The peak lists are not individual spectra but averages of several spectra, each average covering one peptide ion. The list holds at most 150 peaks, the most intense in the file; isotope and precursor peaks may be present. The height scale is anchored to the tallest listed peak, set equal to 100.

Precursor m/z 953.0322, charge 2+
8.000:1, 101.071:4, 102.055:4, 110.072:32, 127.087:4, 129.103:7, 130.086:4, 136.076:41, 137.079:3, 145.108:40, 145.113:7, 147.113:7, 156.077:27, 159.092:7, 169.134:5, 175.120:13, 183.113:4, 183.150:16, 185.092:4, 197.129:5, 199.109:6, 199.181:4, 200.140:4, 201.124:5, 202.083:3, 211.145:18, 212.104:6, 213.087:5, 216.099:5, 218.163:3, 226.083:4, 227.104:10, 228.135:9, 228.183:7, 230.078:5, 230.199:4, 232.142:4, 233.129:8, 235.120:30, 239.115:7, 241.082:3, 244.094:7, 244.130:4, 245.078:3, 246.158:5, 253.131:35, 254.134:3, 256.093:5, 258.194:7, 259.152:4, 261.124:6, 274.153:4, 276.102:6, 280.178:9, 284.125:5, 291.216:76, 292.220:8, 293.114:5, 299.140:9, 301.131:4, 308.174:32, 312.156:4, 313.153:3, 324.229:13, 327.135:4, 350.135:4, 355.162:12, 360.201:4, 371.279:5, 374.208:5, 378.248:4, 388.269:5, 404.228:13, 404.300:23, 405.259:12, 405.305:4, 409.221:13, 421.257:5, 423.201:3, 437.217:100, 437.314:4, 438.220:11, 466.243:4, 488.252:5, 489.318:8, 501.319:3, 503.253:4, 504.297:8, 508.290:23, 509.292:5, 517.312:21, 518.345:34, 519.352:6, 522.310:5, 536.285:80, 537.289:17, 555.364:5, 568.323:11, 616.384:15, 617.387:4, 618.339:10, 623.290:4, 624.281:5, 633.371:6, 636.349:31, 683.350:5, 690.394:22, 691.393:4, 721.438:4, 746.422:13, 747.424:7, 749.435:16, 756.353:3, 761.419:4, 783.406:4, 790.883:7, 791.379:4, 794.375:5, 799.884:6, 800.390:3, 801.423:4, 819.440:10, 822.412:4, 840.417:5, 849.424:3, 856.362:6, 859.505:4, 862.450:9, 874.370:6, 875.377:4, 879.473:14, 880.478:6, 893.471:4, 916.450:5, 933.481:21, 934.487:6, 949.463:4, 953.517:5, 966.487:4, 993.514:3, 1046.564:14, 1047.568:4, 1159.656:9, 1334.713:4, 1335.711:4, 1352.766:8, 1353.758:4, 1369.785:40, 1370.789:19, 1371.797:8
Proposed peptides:
1. (+144.10)-YEVPLLLNEGDNIK(+144.10) (confidence 99%)
Calculated mass: 1904.0499 Da
Matched intensity: 55%
Bonds covered: 12 of 13
Residues whose order the peaks leave open: P4-L5
Ions assigned:
- b2, 437.217
- b3, 536.285
- y1, 291.216
- Imm-Y, 136.076
- y11, 1369.785
- cleaved tag, 145.108
- y3, 518.345
- b1, 308.174
- a3, 508.290
- y2, 404.300
- y5, 690.394
- y7, 933.481
- y11 iso1, 1370.789
- internal PL, 211.145
- b3 iso1, 537.289
- internal PL-CO, 183.150
- y8, 1046.564
- a2, 409.221
- b5, 746.422
- internal PLL, 324.229
- b2 iso1, 438.220
- y6, 819.440
- a1, 280.178
- y9, 1159.656
- internal LN, 228.135
- y1 iso1, 292.220
- y11-NH3, 1352.766
- y11 iso2, 1371.797
- b5 iso1, 747.424
- internal NE, 244.094
- y7 iso1, 934.487
- y3 iso1, 519.352
- y4, 633.371
- y7-NH3, 916.450
- a3 iso1, 509.292
- internal VP, 197.129
- internal VP-CO, 169.134
- internal DN, 230.078
- internal NE-CO, 216.099
- y11-NH3 iso1, 1353.758
- y8 iso1, 1047.568
- b6, 859.505
- y2 iso1, 405.305
- internal NE-H2O, 226.083
- internal LN-CO, 200.140
- internal PLLL, 437.314
- Imm-E, 102.055
- y5 iso1, 691.393
- y6-H2O, 801.423
- internal DN-CO, 202.083
- y3-NH3, 501.319
- Imm-Y iso1, 137.079

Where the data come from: Organism of origin: Plasmodium falciparum. Fragmentation = HCD.